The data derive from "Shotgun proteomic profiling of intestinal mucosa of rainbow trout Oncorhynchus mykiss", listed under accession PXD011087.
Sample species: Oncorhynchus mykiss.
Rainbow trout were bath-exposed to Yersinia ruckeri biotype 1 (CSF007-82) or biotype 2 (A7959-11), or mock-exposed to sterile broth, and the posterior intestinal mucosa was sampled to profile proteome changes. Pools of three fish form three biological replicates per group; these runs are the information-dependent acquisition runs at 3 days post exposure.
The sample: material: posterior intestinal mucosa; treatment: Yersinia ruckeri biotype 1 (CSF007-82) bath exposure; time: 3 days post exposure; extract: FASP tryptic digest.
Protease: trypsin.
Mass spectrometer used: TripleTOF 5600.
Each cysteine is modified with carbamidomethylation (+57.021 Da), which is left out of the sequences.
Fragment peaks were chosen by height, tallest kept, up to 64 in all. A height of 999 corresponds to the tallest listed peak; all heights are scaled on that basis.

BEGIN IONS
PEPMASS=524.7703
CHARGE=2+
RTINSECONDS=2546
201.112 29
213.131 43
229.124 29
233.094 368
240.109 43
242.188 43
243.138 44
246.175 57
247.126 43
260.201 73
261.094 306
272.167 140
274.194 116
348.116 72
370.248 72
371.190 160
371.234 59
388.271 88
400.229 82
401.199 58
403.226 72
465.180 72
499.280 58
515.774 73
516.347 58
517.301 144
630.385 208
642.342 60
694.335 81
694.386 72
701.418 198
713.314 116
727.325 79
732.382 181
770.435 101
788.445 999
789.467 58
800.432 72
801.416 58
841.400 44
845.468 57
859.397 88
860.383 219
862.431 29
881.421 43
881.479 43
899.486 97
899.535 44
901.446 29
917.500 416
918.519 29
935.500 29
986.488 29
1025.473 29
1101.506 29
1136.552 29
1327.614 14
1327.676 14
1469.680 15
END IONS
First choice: MESALEQLK - 99%
Modifications: none
Elemental formula: C44H77N11O16S
Error: -1.0 ppm
Intensity explained: 55%
Bonds covered: 6 of 8
Annotated peaks: 233.09 a2+, 242.19 y2-H2O+, 260.20 y2+, 261.09 b2+, 348.12 b3+, 370.25 y3-H2O+, 371.23 y3-NH3+, 499.28 y4-H2O+, 515.77 precursor-H2O++, 517.30 y4+, 630.39 y5+, 701.42 y6+, 770.44 y7-H2O+, 788.45 y7+, 899.49 y8-H2O+, 917.50 y8+